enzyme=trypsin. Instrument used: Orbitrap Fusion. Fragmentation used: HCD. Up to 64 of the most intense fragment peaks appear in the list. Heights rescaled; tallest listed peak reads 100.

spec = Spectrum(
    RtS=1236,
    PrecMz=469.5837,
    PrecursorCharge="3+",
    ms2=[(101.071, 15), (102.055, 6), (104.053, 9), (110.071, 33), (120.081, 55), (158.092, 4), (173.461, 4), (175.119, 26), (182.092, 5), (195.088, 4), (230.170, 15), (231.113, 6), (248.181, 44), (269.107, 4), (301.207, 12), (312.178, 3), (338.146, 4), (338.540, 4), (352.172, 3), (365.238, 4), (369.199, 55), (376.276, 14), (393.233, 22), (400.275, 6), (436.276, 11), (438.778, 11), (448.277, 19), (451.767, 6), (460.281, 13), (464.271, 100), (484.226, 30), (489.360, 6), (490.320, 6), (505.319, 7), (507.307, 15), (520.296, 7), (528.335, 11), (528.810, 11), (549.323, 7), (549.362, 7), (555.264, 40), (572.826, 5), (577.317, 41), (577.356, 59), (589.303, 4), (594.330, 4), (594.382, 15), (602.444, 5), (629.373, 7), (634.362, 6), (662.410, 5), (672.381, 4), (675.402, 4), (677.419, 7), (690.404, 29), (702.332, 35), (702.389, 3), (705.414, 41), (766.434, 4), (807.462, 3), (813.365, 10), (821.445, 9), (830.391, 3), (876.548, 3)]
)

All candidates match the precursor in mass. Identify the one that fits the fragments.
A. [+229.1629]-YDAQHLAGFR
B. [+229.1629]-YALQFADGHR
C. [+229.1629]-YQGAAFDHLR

Choose B, [+229.1629]-YALQFADGHR. How many b and y ions match? 2 for A, 11 for B and 2 for C.

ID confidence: almost certain
What each peak is: 101.07 immonium Q; 110.07 immonium H; 120.08 immonium F; 158.09 y1-NH3; 175.12 y1; 195.09 internal-GH; 230.17 whole tag; 312.18 y2; 352.17 y3-NH3; 365.24 a1; 369.20 y3; 393.23 b1; 436.28 a2; 464.27 b2; 484.23 y4; 549.36 a3; 555.26 y5; 577.36 b3; 677.42 a4; 702.33 y6; 705.41 b4; 813.37 y7-NH3; 830.39 y7